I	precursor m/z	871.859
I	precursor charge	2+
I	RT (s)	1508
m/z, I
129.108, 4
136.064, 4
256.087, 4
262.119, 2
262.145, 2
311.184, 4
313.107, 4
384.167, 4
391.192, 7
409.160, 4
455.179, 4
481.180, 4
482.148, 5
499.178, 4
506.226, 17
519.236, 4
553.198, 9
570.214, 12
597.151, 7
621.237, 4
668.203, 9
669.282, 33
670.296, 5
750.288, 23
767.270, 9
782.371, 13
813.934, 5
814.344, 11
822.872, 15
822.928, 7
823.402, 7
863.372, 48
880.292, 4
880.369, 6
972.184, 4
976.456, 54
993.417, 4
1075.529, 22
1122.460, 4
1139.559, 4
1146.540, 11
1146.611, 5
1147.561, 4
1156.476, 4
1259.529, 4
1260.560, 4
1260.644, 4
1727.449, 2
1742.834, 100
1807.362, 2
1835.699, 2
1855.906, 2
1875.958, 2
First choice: DAS(+79.97)ENAVILEDDTDR
Reliability: 0.99
Other possibilities: none in contention
Mods: phosphorylation on S3
Elemental formula: C66H108N19O34P
Share of listed intensity explained: 55%
Backbone bonds with an ion: 9 of 14
Measured neutral mass: 1741.703 Da
Order not shown by the fragments: A2-N5, T13-R15
Identified fragments: 391.192 is y3, 499.178 is b5-H3PO4, 506.226 is y4, 570.214 is b6-H3PO4, 597.151 is b5, 621.237 is y5, 668.203 is b6, 669.282 is b7-H3PO4, 750.288 is y6, 767.270 is b7, 782.371 is b8-H3PO4, 814.344 is y14²⁺, 822.872 is precursor-H3PO4²⁺, 863.372 is y7, 976.456 is y8, 993.417 is b9, 1075.529 is y9, 1122.460 is b10

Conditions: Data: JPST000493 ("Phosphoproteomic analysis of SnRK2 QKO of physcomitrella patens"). Conditions of this sample: organism: Physcomitrella patens. The proteins were cleaved with trypsin. The mass spectrometer was TripleTOF 5600.